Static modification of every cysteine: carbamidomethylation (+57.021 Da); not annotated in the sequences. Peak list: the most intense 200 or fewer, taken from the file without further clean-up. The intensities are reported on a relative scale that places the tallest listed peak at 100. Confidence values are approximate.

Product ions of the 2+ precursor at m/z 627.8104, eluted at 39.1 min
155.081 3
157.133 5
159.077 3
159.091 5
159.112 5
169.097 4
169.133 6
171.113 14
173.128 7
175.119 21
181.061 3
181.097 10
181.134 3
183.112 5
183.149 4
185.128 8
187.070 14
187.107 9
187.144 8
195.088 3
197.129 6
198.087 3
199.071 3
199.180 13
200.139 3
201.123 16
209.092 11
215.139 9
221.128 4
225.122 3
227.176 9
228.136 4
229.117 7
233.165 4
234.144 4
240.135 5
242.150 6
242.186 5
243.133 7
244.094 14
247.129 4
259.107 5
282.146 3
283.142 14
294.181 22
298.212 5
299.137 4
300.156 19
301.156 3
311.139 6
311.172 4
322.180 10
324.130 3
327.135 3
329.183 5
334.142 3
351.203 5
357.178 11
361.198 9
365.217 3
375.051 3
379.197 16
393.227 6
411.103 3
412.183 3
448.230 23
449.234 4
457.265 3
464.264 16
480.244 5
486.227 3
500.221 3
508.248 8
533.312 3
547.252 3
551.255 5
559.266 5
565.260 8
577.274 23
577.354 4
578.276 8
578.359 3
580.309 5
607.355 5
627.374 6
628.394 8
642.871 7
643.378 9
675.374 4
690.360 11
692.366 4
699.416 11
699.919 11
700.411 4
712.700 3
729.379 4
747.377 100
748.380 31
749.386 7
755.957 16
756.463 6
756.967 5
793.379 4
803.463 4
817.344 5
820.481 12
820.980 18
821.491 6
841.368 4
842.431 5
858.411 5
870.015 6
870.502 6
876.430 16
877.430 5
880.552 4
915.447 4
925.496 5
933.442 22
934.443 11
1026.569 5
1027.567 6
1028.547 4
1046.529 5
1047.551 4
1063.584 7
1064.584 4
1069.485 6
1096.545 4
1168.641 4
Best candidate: [Gln->pyro-Glu]-QPLGEGLESWR (99%)
Calculated mass: 1253.6041 Da
Error: +1.7 ppm
Share of listed intensity explained: 45%
Cleavages seen: 9 of 10
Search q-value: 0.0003
Observed mass: 1253.606 Da
Peaks accounted for:
747.38  y6+
748.38  y6+ isotope
448.23  y3+
577.27  y4+
933.44  y8+
294.18  a3+
175.12  y1+
300.16  internal LGE
379.20  b4+
876.43  y7+
244.09  internal GEG
690.36  y5+
209.09  b2+
934.44  y8+ isotope
357.18  internal LGEG
322.18  b3+
181.10  a2+
361.20  y2+
508.25  b5+
565.26  b6+
578.28  y4+ isotope
749.39  y6+ 2nd isotope
877.43  y7+ isotope
559.27  y4-H2O+
1046.53  y9+
858.41  y7-H2O+
351.20  a4+
159.09  immonium W
480.24  a5+
449.23  y3+ isotope
729.38  y6-H2O+
547.25  b6-H2O+
301.16  internal LGE isotope
282.15  internal LGE-H2O

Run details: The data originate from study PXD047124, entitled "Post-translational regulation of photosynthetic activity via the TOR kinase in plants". Sample source (organism): Nicotiana benthamiana. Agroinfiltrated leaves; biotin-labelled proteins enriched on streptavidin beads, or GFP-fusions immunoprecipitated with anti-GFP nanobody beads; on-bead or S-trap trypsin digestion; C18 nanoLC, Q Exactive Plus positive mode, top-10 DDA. Conditions of this sample: material: leaf. Digest: trypsin. Fragmentation type: HCD.